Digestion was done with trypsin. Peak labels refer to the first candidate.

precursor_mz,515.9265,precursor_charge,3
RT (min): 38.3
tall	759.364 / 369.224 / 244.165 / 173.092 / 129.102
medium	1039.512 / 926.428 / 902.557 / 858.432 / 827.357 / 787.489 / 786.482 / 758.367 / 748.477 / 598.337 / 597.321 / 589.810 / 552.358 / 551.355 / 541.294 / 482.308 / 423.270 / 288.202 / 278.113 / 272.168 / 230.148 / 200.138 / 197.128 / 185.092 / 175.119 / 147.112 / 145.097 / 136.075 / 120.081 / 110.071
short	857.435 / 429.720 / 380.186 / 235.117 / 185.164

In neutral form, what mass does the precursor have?
1544.758 Da, which is the difference m/z − 1.00728 multiplied by 3.

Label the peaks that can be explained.
y1	175.119
y2	288.202
y7	827.357
y8	926.428
y9	1039.512
b2	230.148
imm H	110.071
imm Y	136.075

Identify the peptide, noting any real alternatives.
{"TKYNLVDDGHDLR": "99%"}

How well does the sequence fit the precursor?
Error -0.4 ppm vs. calculated m/z 515.9267.